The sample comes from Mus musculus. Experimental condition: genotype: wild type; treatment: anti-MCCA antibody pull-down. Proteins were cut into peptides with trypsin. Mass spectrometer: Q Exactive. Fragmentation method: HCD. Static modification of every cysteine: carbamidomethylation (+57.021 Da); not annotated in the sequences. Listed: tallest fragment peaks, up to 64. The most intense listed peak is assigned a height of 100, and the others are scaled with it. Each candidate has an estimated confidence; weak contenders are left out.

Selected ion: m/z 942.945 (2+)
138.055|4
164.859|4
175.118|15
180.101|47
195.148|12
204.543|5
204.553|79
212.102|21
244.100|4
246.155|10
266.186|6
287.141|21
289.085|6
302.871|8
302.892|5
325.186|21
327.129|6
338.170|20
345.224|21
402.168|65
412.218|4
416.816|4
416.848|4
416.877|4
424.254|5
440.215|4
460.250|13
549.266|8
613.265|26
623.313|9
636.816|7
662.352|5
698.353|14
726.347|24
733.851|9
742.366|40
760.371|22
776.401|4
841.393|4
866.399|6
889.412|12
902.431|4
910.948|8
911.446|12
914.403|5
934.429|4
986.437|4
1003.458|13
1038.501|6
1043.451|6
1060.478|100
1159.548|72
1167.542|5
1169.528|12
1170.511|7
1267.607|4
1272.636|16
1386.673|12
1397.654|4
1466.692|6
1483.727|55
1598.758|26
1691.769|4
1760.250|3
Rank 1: [Acetyl]-IMDPNIVGNEHYDVAR - very likely, 90%
PTMs: acetylation on the N-terminus; Calculated monoisotopic mass: 1883.8836 Da; Backbone bonds with an ion: 14 of 15; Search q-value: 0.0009; Protein: ATP synthase F(1) complex catalytic subunit beta, mitochondrial (Atp5f1b, P56480); Location: 407-422; Species: Mus musculus; Precursor neutral mass: 1883.875 Da; Order not fixed by the main ion series: I1-M2
Explained peaks:
138.055|4 = none
164.859|4 = none
175.118|15 = y1
180.101|47 = none
195.148|12 = none
204.543|5 = none
204.553|79 = none
212.102|21 = internal PN
244.100|4 = none
246.155|10 = y2
266.186|6 = none
287.141|21 = b2
289.085|6 = none
302.871|8 = none
302.892|5 = none
325.186|21 = internal PNI
327.129|6 = internal DPN
338.170|20 = none
345.224|21 = y3
402.168|65 = b3
412.218|4 = none
416.816|4 = none
416.848|4 = none
416.877|4 = none
424.254|5 = internal PNIV
440.215|4 = internal DPNI
460.250|13 = y4
549.266|8 = none
613.265|26 = b5
623.313|9 = y5
636.816|7 = y11++
662.352|5 = none
698.353|14 = a6
726.347|24 = b6
733.851|9 = y13-NH3++
742.366|40 = y13++
760.371|22 = y6
776.401|4 = none
841.393|4 = none
866.399|6 = none
889.412|12 = y7
902.431|4 = none
910.948|8 = none
911.446|12 = none
914.403|5 = none
934.429|4 = p-NH3++
986.437|4 = y8-NH3
1003.458|13 = y8
1038.501|6 = none
1043.451|6 = y9-NH3
1060.478|100 = y9
1159.548|72 = y10
1167.542|5 = none
1169.528|12 = none
1170.511|7 = none
1267.607|4 = none
1272.636|16 = y11
1386.673|12 = y12
1397.654|4 = none
1466.692|6 = y13-NH3
1483.727|55 = y13
1598.758|26 = y14
1691.769|4 = none
1760.250|3 = none